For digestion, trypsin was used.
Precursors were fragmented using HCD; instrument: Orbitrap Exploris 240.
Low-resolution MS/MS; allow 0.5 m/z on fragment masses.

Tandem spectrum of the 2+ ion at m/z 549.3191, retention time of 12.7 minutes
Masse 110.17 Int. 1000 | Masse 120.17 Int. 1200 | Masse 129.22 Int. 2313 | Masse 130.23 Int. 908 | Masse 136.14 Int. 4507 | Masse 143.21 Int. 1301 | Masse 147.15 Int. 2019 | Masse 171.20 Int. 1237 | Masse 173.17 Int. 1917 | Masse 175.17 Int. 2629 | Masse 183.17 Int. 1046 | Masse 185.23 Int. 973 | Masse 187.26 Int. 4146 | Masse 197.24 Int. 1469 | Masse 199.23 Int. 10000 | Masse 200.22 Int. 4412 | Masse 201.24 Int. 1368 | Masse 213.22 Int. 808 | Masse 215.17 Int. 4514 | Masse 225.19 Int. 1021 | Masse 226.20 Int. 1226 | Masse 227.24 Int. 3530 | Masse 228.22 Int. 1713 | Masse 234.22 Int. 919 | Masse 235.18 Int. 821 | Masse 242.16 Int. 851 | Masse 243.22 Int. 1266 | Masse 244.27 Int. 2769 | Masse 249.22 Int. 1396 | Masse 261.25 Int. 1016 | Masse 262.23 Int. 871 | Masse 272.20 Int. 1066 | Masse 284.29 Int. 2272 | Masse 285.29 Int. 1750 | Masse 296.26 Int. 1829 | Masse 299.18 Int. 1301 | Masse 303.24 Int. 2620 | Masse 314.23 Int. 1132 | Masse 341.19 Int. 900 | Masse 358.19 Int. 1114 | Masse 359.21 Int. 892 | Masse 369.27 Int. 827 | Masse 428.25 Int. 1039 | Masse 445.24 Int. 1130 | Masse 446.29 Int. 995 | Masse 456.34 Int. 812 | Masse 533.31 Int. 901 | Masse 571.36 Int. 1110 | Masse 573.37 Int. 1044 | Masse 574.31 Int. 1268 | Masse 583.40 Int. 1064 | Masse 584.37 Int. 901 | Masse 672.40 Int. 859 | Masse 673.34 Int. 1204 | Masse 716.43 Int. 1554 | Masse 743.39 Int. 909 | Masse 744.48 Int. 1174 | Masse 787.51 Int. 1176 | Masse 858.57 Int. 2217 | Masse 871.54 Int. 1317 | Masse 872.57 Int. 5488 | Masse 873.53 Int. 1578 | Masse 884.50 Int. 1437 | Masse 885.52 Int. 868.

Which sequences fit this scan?
#1 LLGAAVQSNPK (99%)

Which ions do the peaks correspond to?
147.15 is y1, 199.23 is a2, 226.20 is y2-H2O, 227.24 is b2, 244.27 is y2, 284.29 is b3, 358.19 is y3, 428.25 is y4-NH3, 445.24 is y4, 573.37 is y5, 672.40 is y6, 743.39 is y7, 871.54 is y9

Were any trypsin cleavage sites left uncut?
No.